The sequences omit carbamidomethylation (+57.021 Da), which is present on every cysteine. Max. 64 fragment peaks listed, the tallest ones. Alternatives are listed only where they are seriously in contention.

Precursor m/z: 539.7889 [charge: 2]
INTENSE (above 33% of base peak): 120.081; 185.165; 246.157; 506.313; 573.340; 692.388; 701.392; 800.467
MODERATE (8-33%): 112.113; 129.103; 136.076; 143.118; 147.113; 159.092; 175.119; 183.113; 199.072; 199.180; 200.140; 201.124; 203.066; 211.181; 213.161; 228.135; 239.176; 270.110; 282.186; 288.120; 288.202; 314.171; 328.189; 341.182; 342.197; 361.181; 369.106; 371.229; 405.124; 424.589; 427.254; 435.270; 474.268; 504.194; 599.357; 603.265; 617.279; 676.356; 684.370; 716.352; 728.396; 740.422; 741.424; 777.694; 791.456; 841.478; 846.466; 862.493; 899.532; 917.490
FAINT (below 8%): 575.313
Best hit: ESAVWAFLR
Estimated probability: 99%
Molecular formula: C51H75N13O13
Explained intensity: 27%
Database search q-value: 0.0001
Source protein: Melanoma-associated antigen E1 (Magee1, Q6PCZ4)
Location: 815-823
Organism: Mus musculus
Precursor neutral mass: 1077.563 Da
Fragment matches: y5 692.388 | y4 506.313 | F immonium 120.081 | y1 175.119 | b3 288.120 | y6 791.456 | W immonium 159.092 | y7 862.493 | y3 435.270 | b3-H2O 270.110 | b2-H2O 199.072 | y2 288.202

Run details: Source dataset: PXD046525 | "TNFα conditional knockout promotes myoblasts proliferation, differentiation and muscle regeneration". The sample was sourced from Mus musculus. Recorded for this sample: material: primary myoblasts; genotype: floxed control (Tnf flox); time: 2 days differentiation; extract: nuclear protein fraction. Enzyme: trypsin. The mass spectrometer used was Orbitrap Exploris 480, with HCD as the fragmentation method.